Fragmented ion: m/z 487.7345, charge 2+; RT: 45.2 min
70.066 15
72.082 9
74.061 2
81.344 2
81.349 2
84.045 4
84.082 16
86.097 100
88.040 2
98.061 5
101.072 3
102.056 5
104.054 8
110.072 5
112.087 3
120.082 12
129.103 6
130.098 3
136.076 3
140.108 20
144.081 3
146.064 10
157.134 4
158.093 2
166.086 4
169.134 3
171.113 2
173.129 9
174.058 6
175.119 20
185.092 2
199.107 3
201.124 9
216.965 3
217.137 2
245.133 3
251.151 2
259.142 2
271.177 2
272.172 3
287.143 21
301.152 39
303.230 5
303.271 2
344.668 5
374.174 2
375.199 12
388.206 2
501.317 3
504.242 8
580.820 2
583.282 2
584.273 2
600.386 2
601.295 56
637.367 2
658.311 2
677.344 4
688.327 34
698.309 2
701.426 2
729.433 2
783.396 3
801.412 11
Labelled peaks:
70.066: immonium P
84.045: immonium E-H2O
86.097: immonium L/I
102.056: immonium E
104.054: immonium M
112.087: immonium R-NH3
146.064: a1
158.093: y1-NH3
173.129: internal LS-CO
174.058: b1
175.119: y1
185.092: internal SP
201.124: internal LS
287.143: b2
301.152: y5++
344.668: y6++
374.174: b3
375.199: y3
504.242: y4
583.282: y5-H2O
584.273: y5-NH3
601.295: y5
688.327: y6
783.396: y7-H2O
801.412: y7
Candidate: [Acetyl]-MLSPEAER
Reliability: 99%
Modified residues: acetylation on the N-terminus
Mass error: +0.6 ppm
Intensity explained: 72%
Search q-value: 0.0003
Protein: p53 and DNA damage-regulated protein 1 (PDRG1, Q9NUG6)
Species: Homo sapiens
Neutral mass: 973.454 Da
Residues whose order the peaks leave open: A6-E7

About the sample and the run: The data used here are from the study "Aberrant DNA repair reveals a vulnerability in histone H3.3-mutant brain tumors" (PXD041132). Sampled organism(s): Homo sapiens. Sample details: strain: U2OS; material: cells (histone gel bands from total extract). Protease for the digest: trypsin. The measurements used Q Exactive HF as the mass spectrometer and HCD for fragmentation.